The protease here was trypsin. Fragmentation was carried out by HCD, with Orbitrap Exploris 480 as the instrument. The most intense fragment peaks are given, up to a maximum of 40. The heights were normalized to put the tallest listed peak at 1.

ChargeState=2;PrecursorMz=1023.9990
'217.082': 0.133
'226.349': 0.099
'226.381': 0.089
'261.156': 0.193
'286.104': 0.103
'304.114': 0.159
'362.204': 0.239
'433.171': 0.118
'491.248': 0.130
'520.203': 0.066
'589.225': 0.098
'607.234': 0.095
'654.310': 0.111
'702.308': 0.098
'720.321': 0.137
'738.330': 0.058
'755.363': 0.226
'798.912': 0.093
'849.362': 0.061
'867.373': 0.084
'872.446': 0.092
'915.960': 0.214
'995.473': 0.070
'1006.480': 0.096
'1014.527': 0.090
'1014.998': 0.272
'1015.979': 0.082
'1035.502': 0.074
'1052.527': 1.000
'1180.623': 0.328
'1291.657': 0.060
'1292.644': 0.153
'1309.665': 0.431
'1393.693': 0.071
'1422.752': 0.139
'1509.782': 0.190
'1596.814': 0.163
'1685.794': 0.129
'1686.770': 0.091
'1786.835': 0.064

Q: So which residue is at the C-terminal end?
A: Lysine [K].

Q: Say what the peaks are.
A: y2 +NK 261.156, y3 +T 362.204, y4 +E 491.248, y5 +Y 654.310, y6 +T 755.363, y9 +PSI 1052.527, y10 +K 1180.623, y11 +E 1309.665, y12 +I 1422.752, y13 +S 1509.782, y14 +S 1596.814, y14++ 798.912, y15++ +F 872.446, y16++ +S 915.960, b2 +SE 217.082, b3 +S 304.114, b7 738.330, b8 +E 867.373, b9 +K 995.473, b12 +PSI 1292.644, b13 +T 1393.693, b15 +YE 1685.794, b16 +T 1786.835, y9-NH3 1035.502, y11-H2O 1291.657, b3-H2O 286.104, b4-H2O 433.171, b5-H2O 520.203, b6-H2O 607.234, b7-H2O 720.321, b8-H2O 849.362, parent-H2O++ 1014.998

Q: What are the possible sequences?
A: SESFSSIEKPSITYETNK
Conf.: near certain
Could also be: nothing close

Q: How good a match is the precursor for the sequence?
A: m/z calculated: 1023.9969. Resulting error: +2.0 ppm.

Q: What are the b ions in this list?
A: b2, b3, b7, b8, b9, b12, b13, b15 and b16.